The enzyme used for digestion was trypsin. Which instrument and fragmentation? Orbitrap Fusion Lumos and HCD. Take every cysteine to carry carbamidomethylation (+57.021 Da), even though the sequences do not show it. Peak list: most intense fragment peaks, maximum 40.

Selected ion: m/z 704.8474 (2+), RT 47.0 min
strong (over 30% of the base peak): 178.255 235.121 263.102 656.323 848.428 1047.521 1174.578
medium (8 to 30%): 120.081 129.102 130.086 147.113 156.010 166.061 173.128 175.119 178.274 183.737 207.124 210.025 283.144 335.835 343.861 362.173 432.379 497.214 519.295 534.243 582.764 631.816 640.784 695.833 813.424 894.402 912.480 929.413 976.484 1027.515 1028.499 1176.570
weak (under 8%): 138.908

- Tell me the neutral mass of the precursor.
  Neutral mass: 1407.680 Da; formula: (m/z − 1.00728) × 2.

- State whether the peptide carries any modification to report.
  None to report.

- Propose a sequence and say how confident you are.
  1. DFVAQNNTMQIK 99%

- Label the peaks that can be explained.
  Imm-F: 120.081
y1-H2O: 129.102
y1-NH3: 130.086
y1: 147.113
b2: 263.102
b3: 362.173
y4: 519.295
y7: 848.428
y8: 976.484
y9: 1047.521

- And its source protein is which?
  Protein VAC14 homolog (Vac14, Q80WQ2), residues 39 to 50.